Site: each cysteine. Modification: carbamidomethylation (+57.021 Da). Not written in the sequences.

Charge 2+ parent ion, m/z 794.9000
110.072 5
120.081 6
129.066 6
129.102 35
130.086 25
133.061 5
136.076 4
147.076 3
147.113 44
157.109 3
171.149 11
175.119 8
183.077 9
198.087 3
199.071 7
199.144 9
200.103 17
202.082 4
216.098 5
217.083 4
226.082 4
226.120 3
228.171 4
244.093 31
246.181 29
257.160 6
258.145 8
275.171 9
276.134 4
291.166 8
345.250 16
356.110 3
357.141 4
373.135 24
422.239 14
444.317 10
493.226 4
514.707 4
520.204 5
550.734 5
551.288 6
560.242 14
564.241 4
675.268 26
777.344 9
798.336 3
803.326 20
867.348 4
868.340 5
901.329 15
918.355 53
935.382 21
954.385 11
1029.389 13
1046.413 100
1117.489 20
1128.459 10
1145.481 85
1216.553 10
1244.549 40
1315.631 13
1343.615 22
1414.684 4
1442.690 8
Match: RNSSDDQDQVVVVK
Confidence: 99%
Chemical formula: C64H109N21O26 | Precursor error: +0.1 ppm | Matched intensity: 74% | Backbone bonds with an ion: 9 of 13 | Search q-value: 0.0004 | Neutral mass: 1587.785 Da | Residues the ladder does not order: R1-D5
What each peak is: 129.102 y1-H2O | 130.086 y1-NH3 | 147.113 y1 | 171.149 internal VV-CO | 199.144 internal VV | 202.082 internal NS | 216.098 internal DQ-CO | 228.171 y2-H2O | 244.093 internal DQ | 246.181 y2 | 345.250 y3 | 444.317 y4 | 514.707 b9-H2O++ | 560.242 b5 | 564.241 b10-H2O++ | 675.268 b6 | 803.326 b7 | 901.329 b8-NH3 | 918.355 b8 | 1029.389 b9-NH3 | 1046.413 b9 | 1117.489 a10 | 1128.459 b10-NH3 | 1145.481 b10 | 1216.553 a11 | 1244.549 b11 | 1315.631 a12 | 1343.615 b12 | 1414.684 y13-H2O | 1442.690 b13

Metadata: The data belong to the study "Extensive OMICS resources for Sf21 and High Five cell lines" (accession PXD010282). The study's record names Spodoptera frugiperda and Trichoplusia ni. Sample conditions: strain: Sf21; material: cells; extract: tryptic peptides, high pH reversed-phase prefractionated; method: MaxQuant Andromeda peak list, HCD FTMS. The peptides result from digestion with trypsin. Charge deconvolution was applied to those fragments whose charge was readable.